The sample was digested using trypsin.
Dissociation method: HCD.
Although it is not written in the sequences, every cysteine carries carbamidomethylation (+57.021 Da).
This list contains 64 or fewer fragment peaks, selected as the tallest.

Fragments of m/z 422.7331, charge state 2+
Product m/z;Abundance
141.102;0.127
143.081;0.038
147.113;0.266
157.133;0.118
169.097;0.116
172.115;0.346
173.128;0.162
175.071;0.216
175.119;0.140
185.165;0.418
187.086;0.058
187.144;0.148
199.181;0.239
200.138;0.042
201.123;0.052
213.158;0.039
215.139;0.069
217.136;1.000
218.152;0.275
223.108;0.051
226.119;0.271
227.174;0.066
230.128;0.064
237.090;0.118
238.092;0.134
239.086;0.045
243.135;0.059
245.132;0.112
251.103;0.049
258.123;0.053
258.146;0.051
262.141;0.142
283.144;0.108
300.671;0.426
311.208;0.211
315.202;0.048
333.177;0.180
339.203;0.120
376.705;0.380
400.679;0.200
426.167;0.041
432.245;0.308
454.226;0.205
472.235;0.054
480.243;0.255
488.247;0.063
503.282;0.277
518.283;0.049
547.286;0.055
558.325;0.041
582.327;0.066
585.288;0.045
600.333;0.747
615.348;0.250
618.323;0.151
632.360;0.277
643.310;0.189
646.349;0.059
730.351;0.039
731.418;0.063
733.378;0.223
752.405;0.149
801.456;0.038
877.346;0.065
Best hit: MLPAGIDK (high, 99%)
Modifications: none
Chemical formula: C37H65N9O11S
Precursor error: -0.9 ppm
Bond coverage: 5 of 7
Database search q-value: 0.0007
Species: Bdellovibrio bacteriovorus
Observed mass: 843.452 Da
Peak assignments:
  147.113 y1
  217.136 a2
  226.119 int(PAG)
  245.132 b2
  262.141 y2
  300.671 y6++
  339.203 int(LPAG)
  432.245 y4
  454.226 int(PAGID)
  503.282 y5
  582.327 y6-H2O
  600.333 y6